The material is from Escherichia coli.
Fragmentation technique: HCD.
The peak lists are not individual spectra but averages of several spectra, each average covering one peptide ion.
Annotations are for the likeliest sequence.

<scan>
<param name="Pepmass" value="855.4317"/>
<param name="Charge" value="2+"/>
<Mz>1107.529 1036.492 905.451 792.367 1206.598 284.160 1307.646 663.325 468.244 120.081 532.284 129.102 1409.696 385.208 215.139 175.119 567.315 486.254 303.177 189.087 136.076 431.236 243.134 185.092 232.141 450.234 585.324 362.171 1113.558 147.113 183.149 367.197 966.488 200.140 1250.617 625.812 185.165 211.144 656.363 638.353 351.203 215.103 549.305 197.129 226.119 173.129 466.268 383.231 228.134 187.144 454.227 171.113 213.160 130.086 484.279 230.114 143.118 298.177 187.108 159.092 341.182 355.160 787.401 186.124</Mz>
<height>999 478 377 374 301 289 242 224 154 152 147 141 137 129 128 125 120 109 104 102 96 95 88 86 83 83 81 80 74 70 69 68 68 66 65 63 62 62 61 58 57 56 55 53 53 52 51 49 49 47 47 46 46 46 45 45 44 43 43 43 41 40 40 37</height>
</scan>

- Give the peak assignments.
  175.119 y1 +R
232.141 y2 +G
303.177 y3 +A
431.236 y4 +Q
532.284 y5 +T
663.325 y6 +M
792.367 y7 +E
905.451 y8 +L
1036.492 y9 +M
1107.529 y10 +A
1206.598 y11 +V
1307.646 y12 +T
189.087 b2 +TS
284.160 b3-H2O
385.208 b4-H2O
486.254 b5-H2O
585.324 b6-H2O
656.363 b7-H2O
787.401 b8-H2O
143.118 internal-VA-CO
171.113 internal-VA
187.144 internal-IT-CO
197.129 internal-IT-H2O
215.139 internal-IT
230.114 internal-TQ
243.134 internal-LE

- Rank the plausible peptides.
  TSITTVAMLEMTQAGR (0.99)

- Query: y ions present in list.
  y1, y2, y3, y4, y5, y6, y7, y8, y9, y10, y11 and y12.

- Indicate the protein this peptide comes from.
  Uncharacterized protein YjaG (yjaG, P32680), residues 122 to 137.

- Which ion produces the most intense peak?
  The ion y10 accounts for m/z 1107.529: the last 10 residues (AMLEMTQAGR), charge 1+.

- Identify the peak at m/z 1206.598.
  Peak m/z 1206.598 -> y11: the last 11 residues (VAMLEMTQAGR), charge 1+.